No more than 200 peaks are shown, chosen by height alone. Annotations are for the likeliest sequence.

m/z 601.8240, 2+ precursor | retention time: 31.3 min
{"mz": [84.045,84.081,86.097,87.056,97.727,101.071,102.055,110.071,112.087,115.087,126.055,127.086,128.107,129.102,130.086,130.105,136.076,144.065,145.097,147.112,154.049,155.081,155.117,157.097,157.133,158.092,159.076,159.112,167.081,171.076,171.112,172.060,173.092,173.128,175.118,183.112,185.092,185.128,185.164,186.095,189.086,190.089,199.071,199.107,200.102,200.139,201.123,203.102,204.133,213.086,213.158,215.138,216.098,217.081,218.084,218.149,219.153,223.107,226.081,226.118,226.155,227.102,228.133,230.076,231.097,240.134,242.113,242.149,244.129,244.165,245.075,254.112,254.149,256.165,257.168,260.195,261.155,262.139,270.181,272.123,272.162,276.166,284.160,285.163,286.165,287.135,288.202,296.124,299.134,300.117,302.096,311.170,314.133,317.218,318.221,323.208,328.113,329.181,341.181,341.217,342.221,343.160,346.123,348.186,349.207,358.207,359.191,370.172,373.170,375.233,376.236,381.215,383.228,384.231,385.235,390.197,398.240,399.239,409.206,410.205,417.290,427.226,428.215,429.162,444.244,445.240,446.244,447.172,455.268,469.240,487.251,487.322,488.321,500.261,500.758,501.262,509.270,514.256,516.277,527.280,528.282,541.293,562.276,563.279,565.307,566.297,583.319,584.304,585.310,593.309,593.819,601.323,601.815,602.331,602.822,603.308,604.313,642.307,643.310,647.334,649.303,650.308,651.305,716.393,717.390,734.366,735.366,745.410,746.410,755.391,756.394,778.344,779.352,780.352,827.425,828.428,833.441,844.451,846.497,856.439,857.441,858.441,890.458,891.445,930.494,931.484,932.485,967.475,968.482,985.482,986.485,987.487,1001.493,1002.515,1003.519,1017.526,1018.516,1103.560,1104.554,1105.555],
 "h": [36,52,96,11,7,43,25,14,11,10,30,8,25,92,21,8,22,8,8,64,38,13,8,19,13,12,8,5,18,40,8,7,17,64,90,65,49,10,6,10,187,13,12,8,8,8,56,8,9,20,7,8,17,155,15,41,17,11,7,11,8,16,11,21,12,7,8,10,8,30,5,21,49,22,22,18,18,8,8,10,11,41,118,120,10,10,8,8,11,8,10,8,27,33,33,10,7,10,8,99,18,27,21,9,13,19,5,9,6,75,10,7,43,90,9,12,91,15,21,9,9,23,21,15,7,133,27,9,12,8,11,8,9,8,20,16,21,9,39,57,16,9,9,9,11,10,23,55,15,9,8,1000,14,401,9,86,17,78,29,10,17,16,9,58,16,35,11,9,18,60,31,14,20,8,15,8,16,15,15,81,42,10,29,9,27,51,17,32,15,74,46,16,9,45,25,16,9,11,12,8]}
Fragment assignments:
147.112,y1 +K
261.155,y2 +N
348.186,y3 +S
445.240,y4 +P
516.277,y5 +A
716.393,y7 +LS
844.451,y8 +Q
931.484,y9 +S
1002.515,y10 +A
1103.560,y11 +T
201.123,b2 +VT
272.162,b3 +A
359.191,b4 +S
487.251,b5 +Q
129.102,y1-H2O
130.086,y1-NH3
244.129,y2-NH3
427.226,y4-H2O
428.215,y4-NH3
827.425,y8-NH3
183.112,b2-H2O
254.149,b3-H2O
341.181,b4-H2O
469.240,b5-H2O
173.128,a2
244.165,a3
593.309,precursor-NH3^2+
287.135,internal-ASQ
299.134,internal-PSN
311.170,internal-SQL-H2O
329.181,internal-SQL
343.160,internal-SAPS
370.172,internal-APSN
84.045,immonium Q-NH3
84.081,immonium K-NH3
86.097,immonium L/I
87.056,immonium N
101.071,immonium Q
130.105,y1-H2O isotope
446.244,y4 isotope
717.390,y7 isotope
828.428,y8-NH3 isotope
932.485,y9 isotope
1003.519,y10 isotope
1104.554,y11 isotope
1105.555,y11 2nd isotope
Match: VTASQLSAPSNK 0.99
Theoretical neutral mass: 1201.6303 Da | Error: +2.6 ppm | Explained intensity: 21% | Bonds covered: 10 of 11 | Species: Mus musculus | Neutral mass: 1201.633 Da | Order taken from the database: L6-S7
Probably co-isolated: SEETLDEGPPK (2+), giving b2 217.081, y3 341.217, b3 346.123, y4 398.240, b4 447.172, y5 527.280, y6 642.307, y7 755.391, y8 856.439, y9 985.482

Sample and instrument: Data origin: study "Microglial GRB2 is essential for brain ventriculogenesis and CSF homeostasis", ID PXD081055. The sample was prepared from Mus musculus. Protease used: trypsin. Mass spectrometer: Q Exactive Plus. Fragmentation method: HCD.